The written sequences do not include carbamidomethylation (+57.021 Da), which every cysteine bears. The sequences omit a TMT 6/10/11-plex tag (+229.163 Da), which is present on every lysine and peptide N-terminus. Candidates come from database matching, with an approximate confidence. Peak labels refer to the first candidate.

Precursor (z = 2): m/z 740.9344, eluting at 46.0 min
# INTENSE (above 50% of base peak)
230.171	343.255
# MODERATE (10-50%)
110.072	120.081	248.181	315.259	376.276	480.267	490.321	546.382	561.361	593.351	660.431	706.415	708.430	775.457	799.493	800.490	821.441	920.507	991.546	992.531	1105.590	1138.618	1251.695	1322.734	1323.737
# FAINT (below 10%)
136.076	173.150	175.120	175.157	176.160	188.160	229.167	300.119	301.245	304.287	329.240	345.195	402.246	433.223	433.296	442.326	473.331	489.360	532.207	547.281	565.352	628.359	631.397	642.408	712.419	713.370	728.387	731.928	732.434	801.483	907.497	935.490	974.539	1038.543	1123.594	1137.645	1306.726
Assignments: y1 at 376.276, y2 at 489.360, y3 at 546.382, y4 at 706.415, y5 at 821.441, y6 at 920.507, y7 at 991.546, y8 at 1138.618, b1 at 343.255, b2 at 490.321, b3 at 561.361, b4 at 660.431, b5 at 775.457, b6 at 935.490, b8 at 1105.590, y4-NH3²⁺ at 345.195, a1 at 315.259, a6 at 907.497, precursor-H2O²⁺ at 731.928, immonium F at 120.081, cleaved tag at 230.171, precursor-H2O²⁺ isotope at 732.434
Match: IFAVDCGLK
Est. probability: 0.99
Also possible: none in contention
Chemical formula: C62[13C]8H115N13[15N]2O17S
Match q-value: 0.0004
Protein: Multifunctional protein CAD (Cad, A0A8I5ZMM2)
Position in protein: 257-265
Precursor neutral mass: 1479.854 Da

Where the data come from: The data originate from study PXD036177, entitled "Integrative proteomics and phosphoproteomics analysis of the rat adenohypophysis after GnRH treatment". The sample was taken from Rattus norvegicus. Experimental condition: material: adenohypophysis; multiplexed conditions: negative control and GnRH (gonadorelin) treated. Enzyme used for proteolysis: trypsin. The peptide ions were fragmented by HCD; the mass spectrometer was Q Exactive HF.